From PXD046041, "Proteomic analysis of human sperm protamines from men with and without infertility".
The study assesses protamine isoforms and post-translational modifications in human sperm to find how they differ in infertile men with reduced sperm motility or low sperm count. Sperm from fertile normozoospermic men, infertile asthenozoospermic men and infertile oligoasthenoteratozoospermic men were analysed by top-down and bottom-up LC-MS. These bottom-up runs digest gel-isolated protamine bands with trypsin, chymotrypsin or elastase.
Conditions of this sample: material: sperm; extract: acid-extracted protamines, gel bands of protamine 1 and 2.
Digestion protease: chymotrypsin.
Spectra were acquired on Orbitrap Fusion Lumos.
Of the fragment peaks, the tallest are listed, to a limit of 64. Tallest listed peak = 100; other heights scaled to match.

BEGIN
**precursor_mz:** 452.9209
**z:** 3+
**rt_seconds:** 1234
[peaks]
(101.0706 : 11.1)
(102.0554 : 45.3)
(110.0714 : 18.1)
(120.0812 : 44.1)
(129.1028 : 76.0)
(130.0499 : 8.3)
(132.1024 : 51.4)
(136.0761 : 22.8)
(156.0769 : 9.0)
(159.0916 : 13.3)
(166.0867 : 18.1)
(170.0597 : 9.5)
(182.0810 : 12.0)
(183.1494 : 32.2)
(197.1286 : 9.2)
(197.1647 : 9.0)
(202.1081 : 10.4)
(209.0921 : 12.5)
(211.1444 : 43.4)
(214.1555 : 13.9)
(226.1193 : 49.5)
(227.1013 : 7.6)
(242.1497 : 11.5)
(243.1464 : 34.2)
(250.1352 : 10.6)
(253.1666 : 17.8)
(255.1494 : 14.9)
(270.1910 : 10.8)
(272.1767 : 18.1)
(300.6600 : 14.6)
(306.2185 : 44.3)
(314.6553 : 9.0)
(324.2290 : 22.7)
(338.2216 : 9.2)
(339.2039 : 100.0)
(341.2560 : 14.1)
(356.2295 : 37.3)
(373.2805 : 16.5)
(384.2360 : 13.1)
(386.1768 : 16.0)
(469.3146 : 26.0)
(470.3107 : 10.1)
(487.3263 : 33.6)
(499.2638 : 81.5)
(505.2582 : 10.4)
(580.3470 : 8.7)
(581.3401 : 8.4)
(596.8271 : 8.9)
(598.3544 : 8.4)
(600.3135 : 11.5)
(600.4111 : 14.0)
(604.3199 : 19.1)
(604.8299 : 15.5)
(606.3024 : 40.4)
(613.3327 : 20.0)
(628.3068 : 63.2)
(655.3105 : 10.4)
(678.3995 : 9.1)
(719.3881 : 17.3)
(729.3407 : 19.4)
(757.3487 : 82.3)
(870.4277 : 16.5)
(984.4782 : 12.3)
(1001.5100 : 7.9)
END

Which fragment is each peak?
102.0554 → imm E
132.1024 → y1
250.1352 → b4++
253.1666 → b2-NH3
270.1910 → b2
314.6553 → b5++
356.2295 → internal-LNK
373.2805 → y3
384.2360 → b3
386.1768 → internal-RND
469.3146 → y4-H2O
487.3263 → y4
499.2638 → b4
600.3135 → a5
600.4111 → y5
604.3199 → b10-H2O++
613.3327 → b10++
628.3068 → b5
757.3487 → b6
870.4277 → b7
984.4782 → b8

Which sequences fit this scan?
IRNDEELNKLL
Confidence: 0.99